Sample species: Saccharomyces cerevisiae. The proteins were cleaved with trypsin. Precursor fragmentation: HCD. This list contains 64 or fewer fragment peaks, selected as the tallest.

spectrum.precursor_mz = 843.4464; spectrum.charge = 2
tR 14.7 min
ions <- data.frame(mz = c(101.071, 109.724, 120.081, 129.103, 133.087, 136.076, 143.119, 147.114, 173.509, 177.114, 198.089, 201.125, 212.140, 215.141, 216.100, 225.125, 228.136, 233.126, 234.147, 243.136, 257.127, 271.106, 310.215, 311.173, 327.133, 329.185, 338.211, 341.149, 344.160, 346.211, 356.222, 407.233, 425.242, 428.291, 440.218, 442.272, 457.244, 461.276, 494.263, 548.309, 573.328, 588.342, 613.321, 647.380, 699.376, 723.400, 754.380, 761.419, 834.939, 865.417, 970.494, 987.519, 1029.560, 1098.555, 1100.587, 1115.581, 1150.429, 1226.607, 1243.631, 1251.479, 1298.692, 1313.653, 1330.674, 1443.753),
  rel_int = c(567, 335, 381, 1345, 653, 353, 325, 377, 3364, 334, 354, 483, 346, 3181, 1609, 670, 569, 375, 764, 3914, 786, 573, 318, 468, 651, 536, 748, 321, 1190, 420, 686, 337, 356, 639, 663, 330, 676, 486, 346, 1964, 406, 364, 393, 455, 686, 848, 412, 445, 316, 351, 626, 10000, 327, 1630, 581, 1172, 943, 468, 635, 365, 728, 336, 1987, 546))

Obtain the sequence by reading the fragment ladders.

The neutral mass is 1684.878 Da for the 2+ precursor at m/z 843.4464.

y ions: C-terminus first, starting mass water plus a proton (19.018):
y1 147.114: +128.096 = K
y2 234.147: +87.033 = S
y4 461.276: +227.129 = a mass that would fit A + R, or L/I + N, or Q + V
y5 548.309: +87.033 = S
y6 647.380: +99.071 = V
y7 761.419: +114.039 = N
y9 987.519: +226.100 = a mass that would fit E + P
y10 1115.581: +128.062 = Q
y11 1243.631: +128.050 = Q
y12 1330.674: +87.043 = S
y13 1443.753: +113.079 = L/I
From the last y ion up to MH+: 242.13 = a mass that would fit E + L/I, or K + N

We read the b series from the N-terminus, starting from a proton (1.007):
b2 243.136: +242.129 = a mass that would fit E + L/I, or K + N
b3 356.222: +113.086 = L/I
b 699.376: +343.154 = an unassigned stretch

These singly charged ions give only part of the sequence: [242.129 Da]LSQQ[226.100 Da]NVS[227.129 Da]SK. Leu and Ile weigh the same, so both are written L.

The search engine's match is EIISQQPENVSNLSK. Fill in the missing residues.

242.129 = EI (calculated 242.127)
226.100 = PE (calculated 226.095)
227.129 = NL (calculated 227.127)
The peptide's calculated mass is 1684.863 Da.

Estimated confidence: near certain
Fragment assignments:
Q immonium 101.071
y1-H2O 129.103
y1 147.114
int. SQ-H2O 198.089
int. IS 201.125
a2 215.141
int. SQ 216.100
b2-H2O 225.125
int. NL 228.136
y2 234.147
b2 243.136
int. QQ 257.127
int. ISQ-H2O 311.173
int. ISQ 329.185
b3-H2O 338.211
int. PEN 341.149
int. SQQ 344.160
b3 356.222
b4-H2O 425.242
int. PENV 440.218
int. IISQ 442.272
int. ISQQ 457.244
y4 461.276
y9 2+ 494.263
y5 548.309
y11-H2O 2+ 613.321
y6 647.380
b6 699.376
y7 761.419
prec-NH3 2+ 834.939
y9-NH3 970.494
y9 987.519
y10-NH3 1098.555
y10 1115.581
y11-NH3 1226.607
y11 1243.631
y12-NH3 1313.653
y12 1330.674
y13 1443.753